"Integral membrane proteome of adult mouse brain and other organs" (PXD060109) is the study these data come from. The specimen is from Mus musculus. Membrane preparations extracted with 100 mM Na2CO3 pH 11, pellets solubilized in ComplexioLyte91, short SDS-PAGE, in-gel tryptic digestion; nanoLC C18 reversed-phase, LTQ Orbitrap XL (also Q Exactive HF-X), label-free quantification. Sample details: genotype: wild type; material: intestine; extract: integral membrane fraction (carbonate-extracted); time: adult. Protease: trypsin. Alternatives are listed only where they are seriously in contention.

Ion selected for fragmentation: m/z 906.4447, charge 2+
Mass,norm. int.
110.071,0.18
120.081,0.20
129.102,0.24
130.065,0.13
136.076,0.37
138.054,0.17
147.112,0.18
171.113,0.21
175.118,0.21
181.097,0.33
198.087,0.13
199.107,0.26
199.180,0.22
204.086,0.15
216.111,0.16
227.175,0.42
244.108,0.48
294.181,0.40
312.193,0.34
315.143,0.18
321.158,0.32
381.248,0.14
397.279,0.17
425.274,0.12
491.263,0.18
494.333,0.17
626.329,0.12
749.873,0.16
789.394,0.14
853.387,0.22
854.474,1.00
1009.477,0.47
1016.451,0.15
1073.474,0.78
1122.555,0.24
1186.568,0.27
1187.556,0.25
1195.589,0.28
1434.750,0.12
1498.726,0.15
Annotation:
- 147.11: y(1)
- 321.16: y(2)
- 491.26: y(4)
- 853.39: y(7)
- 1016.45: y(8)
- 1073.47: y(9)
- 1186.57: y(10)
- 244.11: b(2)
- 315.14: b(3)
- 626.33: b(6)
- 129.10: y(1)-18
- 789.39: y(7)-64
- 1009.48: y(9)-64
- 1122.56: y(10)-64
- 216.11: a(2)
- 294.18: int PTL-18
- 312.19: int PTL
- 425.27: int PTLI
- 136.08: immonium Y
Candidate sequences:
1. GWAPTLIGYSM[Oxidation]QGLC[Propionamide]K [0.90]
Mods: oxidation on M11 and propionamide on C15; Chemical formula: C81H126N20O23S2; Theoretical neutral mass: 1810.8746 Da; Mass error: +0.1 ppm; Matched intensity: 52%; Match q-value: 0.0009; Protein: Solute carrier family 25 member 3 (Slc25a3, Q8VEM8); Location: 117-132; Organism: Mus musculus; Residues the ladder does not order: G1-W2, P4-L6, S10-Q12, G13-L14